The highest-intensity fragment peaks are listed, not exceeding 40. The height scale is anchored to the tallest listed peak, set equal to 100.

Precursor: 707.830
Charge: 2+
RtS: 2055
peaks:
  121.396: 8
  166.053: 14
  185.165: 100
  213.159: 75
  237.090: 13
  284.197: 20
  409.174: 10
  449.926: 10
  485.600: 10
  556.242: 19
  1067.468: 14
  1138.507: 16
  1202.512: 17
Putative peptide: LVAAM(+15.99)EEVFM(+15.99)DK
Estimated confidence: probable
Modified residues: oxidation on M5 and oxidation on M10 | Theoretical neutral mass: 1413.6520 Da | Explained intensity: 83% | Bonds covered: 4 of 11 | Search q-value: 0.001 | Measured neutral mass: 1413.645 Da
Ion assignments: a2 at 185.17 | b2 at 213.16 | b3 at 284.20 | y4 at 556.24 | y10 at 1202.51 | y10-CH4SO at 1138.51 | y9-CH4SO at 1067.47 | y3 at 409.17

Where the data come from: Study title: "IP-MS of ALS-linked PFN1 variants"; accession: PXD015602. Origin (species): Homo sapiens. Recorded for this sample: extract: immunoprecipitation of PFN1; genotype: wild-type PFN1. Protein digestion was performed with trypsin. The fragmentation method was HCD, and the measurements were made on Q Exactive.